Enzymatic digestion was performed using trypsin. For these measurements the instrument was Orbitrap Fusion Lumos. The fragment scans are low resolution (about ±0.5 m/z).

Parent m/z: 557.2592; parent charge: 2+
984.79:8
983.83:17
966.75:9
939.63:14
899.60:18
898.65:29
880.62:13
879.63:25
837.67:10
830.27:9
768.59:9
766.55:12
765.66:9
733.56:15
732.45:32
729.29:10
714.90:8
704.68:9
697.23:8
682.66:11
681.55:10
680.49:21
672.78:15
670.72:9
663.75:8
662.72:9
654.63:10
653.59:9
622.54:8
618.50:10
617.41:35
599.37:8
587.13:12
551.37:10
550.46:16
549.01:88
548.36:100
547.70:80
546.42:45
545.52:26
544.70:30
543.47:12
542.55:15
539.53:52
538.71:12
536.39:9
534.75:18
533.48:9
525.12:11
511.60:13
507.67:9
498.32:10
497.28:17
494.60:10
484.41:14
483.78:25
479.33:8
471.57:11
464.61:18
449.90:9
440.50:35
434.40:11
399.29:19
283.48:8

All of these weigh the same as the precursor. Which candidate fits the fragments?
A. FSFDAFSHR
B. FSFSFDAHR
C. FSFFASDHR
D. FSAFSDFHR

It's A: FSFDAFSHR.

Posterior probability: 99%
Fragment matches: 399.29 is y3, 440.50 is y7++, 479.33 is b4-H2O, 483.78 is y8++, 497.28 is b4, 546.42 is y4, 548.36 is precursor-H2O++, 599.37 is y5-H2O, 617.41 is y5, 618.50 is y5 isotope, 732.45 is y6, 733.56 is y6 isotope, 879.63 is y7, 880.62 is y7 isotope